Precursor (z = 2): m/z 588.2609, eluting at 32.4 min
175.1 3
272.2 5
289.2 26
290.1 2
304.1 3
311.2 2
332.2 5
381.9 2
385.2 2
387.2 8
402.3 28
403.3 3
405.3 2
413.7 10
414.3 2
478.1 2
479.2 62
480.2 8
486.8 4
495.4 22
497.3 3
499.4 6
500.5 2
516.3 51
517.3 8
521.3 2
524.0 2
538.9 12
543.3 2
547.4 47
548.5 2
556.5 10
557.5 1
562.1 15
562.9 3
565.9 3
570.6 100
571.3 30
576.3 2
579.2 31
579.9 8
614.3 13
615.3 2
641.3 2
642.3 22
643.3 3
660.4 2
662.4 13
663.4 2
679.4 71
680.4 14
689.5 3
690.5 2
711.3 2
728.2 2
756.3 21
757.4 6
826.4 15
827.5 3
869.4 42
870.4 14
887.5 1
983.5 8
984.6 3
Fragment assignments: 175.1 (y1 +R) | 289.2 (y2 +N) | 402.3 (y3 +L) | 516.3 (y4 +N) | 679.4 (y5 +Y) | 826.4 (y6 +M(ox)) | 413.7 (y6++) | 495.4 (y7++ +Y) | 497.3 (b4) | 660.4 (b5 +Y) | 272.2 (y2-NH3) | 499.4 (y4-NH3) | 662.4 (y5-NH3) | 332.2 (b3-H2O) | 479.2 (b4-H2O) | 642.3 (b5-H2O) | 756.3 (b6-H2O) | 869.4 (b7-H2O) | 983.5 (b8-H2O) | 579.2 (p-H2O++) | 403.3 (y3 iso1) | 500.5 (y4-NH3 iso1) | 517.3 (y4 iso1) | 663.4 (y5-NH3 iso1) | 680.4 (y5 iso1) | 827.5 (y6 iso1)
Best candidate: EGYM(ox)YNLNR (very strong)
Formula: C50H74N14O17S
Calculated monoisotopic mass: 1174.5077 Da
Precursor mass error: -0.4 ppm
Bond coverage: 7 of 8
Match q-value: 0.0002
Protein: Cytochrome bc complex cytochrome b subunit (FQA18_17560, A0A558G192)
Protein positions: 237-245

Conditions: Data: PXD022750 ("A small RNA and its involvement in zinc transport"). The material is from Haloferax volcanii. The sample: strain: H66; genotype: wild type; material: cells; extract: cytosolic fraction; medium: Hv-Ca medium with uracil; time: exponential phase (OD650 0.6-0.74). The proteins were cleaved with trypsin. The measurements used LTQ Orbitrap Velos as the mass spectrometer and CID for fragmentation. Fragments were measured at unit resolution, so match them within 0.5 m/z.